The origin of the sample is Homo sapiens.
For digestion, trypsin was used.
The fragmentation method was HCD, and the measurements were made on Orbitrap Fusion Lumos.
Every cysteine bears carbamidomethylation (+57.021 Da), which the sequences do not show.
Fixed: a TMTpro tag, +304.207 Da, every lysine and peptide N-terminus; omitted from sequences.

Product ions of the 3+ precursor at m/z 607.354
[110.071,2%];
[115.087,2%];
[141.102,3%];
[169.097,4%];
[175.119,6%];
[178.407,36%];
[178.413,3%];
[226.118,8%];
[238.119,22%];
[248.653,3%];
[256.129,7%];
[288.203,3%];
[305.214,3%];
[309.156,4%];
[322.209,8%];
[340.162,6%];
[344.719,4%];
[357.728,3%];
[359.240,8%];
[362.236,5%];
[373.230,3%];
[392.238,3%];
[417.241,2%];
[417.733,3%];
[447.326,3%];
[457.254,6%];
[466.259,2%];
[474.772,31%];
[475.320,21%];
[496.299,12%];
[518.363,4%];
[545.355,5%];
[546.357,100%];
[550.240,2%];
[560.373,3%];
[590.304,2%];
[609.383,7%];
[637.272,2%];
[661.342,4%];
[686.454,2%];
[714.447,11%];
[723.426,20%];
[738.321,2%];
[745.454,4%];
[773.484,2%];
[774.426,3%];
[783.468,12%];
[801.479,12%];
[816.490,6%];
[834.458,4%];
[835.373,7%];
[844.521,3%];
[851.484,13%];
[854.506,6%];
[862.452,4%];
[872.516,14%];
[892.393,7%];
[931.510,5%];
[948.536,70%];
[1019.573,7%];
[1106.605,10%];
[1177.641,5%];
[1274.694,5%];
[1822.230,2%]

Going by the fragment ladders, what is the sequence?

The precursor ion (m/z 607.354, charge 3+) has a neutral mass of 1819.040 Da.

We read the y series from the C-terminus, starting from water plus a proton (19.018):
y1 175.119: +156.101 = R
y2 288.203: +113.084 = L/I
y3 359.240: +71.037 = A
y4 496.299: +137.059 = H
y5 609.383: +113.084 = L/I
y6 723.426: +114.043 = N
y7 851.484: +128.058 = Q
y8 948.536: +97.052 = P
y9 1019.573: +71.037 = A
y10 1106.605: +87.032 = S
y11 1177.641: +71.036 = A
y12 1274.694: +97.053 = P
Difference between MH+ and the last y ion: 545.35 = perhaps L/I + Q, after taking off the terminal +304.21 (order unknown)

In the b series, reading runs from the N-terminus and begins at a proton (1.007):
b1 362.236: +361.229 = G with the terminal +304.21
b2 475.320: +113.084 = L/I
b3 546.357: +71.037 = A
b5 714.447: +168.090 = perhaps A + P (order unknown)
b6 801.479: +87.032 = S
b7 872.516: +71.037 = A

The sequence assigned to this spectrum is GLAPASAPQNLHAIR, and its computed mass is 1819.039 Da. Caveat: nothing in these steps tells L from I.

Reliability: 0.99
Peak identities: 110.071 (H immonium) | 141.102 (AP-CO internal) | 169.097 (AP internal) | 175.119 (y1) | 226.118 (PQ internal) | 238.119 (PAS-H2O internal) | 248.653 (y4++) | 256.129 (PAS internal) | 288.203 (y2) | 305.214 (cleaved tag) | 340.162 (PQN internal) | 359.240 (y3) | 362.236 (b1) | 417.733 (y7-NH3++) | 447.326 (a2) | 466.259 (y8-NH3++) | 474.772 (y8++) | 475.320 (b2) | 496.299 (y4) | 518.363 (a3) | 546.357 (b3) | 590.304 (PQNLH internal) | 609.383 (y5) | 661.342 (PQNLHA internal) | 686.454 (a5) | 714.447 (b5) | 723.426 (y6) | 773.484 (a6) | 783.468 (b6-H2O) | 801.479 (b6) | 834.458 (y7-NH3) | 844.521 (a7) | 851.484 (y7) | 854.506 (b7-H2O) | 872.516 (b7) | 931.510 (y8-NH3) | 948.536 (y8) | 1019.573 (y9) | 1106.605 (y10) | 1177.641 (y11) | 1274.694 (y12)